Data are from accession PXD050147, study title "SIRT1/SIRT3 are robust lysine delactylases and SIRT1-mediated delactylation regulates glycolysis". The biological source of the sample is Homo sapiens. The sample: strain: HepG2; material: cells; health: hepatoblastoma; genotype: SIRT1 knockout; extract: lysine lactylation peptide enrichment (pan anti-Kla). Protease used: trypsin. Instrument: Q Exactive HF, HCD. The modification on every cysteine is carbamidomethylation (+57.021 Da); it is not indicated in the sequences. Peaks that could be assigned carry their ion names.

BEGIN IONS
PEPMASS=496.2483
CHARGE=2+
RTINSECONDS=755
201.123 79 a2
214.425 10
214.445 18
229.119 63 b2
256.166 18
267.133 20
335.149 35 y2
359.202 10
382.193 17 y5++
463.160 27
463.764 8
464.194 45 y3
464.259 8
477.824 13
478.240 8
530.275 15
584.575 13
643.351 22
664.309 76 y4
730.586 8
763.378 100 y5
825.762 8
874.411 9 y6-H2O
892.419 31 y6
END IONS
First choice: VEVK[Lactyl]ECR
How sure: favoured